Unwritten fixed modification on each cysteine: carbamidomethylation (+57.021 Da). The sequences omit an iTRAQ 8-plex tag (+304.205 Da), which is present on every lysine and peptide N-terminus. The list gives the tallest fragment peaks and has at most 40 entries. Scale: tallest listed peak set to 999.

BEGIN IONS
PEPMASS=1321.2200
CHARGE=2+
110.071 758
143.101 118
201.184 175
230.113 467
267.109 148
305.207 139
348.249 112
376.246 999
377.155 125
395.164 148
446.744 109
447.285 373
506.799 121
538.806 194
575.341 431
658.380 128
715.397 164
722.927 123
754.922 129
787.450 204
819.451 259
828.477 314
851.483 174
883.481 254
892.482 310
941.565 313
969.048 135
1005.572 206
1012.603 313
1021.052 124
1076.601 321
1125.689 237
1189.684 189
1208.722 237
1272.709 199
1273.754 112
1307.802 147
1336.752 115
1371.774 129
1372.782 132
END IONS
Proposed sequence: AAQM(ox)GILALM(ox)VHEQLGVSLIPN 90%
Modified residues: oxidation on M4 and oxidation on M10
Elemental formula: C109[13C]7H197N30[15N]O34S2
Error: -1.2 ppm
Bond coverage: 8 of 21
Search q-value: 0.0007
Neutral mass: 2640.425 Da
Order not shown by the fragments: M4-I6, M10-I20, P21-N22
Peak annotations: 376.246 b1 | 110.071 immonium H | 230.113 y2 | 575.341 b3 | 447.285 b2 | 1076.601 b8 | 941.565 b7-CH4SO | 1012.603 b8-CH4SO | 892.482 b6 | 1125.689 b9-CH4SO | 1005.572 b7 | 1189.684 b9 | 715.397 b5-CH4SO | 267.109 internal-HE | 395.164 internal-HEQ | 658.380 b4-CH4SO | 377.155 internal-HEQ-H2O | 348.249 a1

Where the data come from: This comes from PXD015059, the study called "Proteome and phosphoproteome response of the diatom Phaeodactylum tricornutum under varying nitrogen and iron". Sample species: Phaeodactylum tricornutum. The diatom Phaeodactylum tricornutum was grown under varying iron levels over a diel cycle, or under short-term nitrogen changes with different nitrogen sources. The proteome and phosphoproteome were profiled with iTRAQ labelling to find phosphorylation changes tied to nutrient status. Recorded for this sample: material: cells. Peptides were generated by digestion with trypsin. The mass spectrometer used for acquisition was LTQ Orbitrap Velos.